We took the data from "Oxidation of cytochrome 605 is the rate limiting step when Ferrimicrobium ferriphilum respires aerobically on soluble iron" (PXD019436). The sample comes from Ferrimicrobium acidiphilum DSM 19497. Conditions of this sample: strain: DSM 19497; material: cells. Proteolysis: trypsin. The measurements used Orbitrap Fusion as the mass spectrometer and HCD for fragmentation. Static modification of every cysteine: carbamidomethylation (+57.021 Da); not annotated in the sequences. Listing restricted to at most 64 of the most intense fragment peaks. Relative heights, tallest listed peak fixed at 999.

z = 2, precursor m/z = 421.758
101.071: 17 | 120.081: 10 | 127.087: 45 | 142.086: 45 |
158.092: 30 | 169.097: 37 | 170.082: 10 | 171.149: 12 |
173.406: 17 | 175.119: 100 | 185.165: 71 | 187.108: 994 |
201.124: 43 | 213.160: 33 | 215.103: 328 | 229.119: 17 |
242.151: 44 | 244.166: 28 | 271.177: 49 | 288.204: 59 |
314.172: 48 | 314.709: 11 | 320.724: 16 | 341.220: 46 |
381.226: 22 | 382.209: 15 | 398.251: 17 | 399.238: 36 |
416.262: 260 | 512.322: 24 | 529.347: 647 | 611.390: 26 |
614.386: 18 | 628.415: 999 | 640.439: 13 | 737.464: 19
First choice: DVVLQLR, 0.99
Molecular formula: C37H67N11O11
Calculated monoisotopic mass: 841.5022 Da
Intensity explained: 91%
Bond coverage: 5 of 6
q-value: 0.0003
Protein: Helicase IV (helD, A0A0D8FYP0)
Location: 417-423
Species: Ferrimicrobium acidiphilum
Precursor neutral mass: 841.501 Da
Order taken from the database: D1-V2
Fragment matches:
| m/z | ion |
|---|---|
| 628.415 | y5 |
| 187.108 | a2 |
| 529.347 | y4 |
| 215.103 | b2 |
| 416.262 | y3 |
| 175.119 | y1 |
| 185.165 | internal-VL-CO |
| 288.204 | y2 |
| 271.177 | y2-NH3 |
| 314.172 | b3 |
| 341.220 | internal-VLQ |
| 242.151 | internal-LQ |
| 399.238 | y3-NH3 |
| 213.160 | internal-VL |
| 158.092 | y1-NH3 |
| 611.390 | y5-NH3 |
| 512.322 | y4-NH3 |
| 101.071 | Q immonium |
| 398.251 | y3-H2O |
| 314.709 | y5(2+) |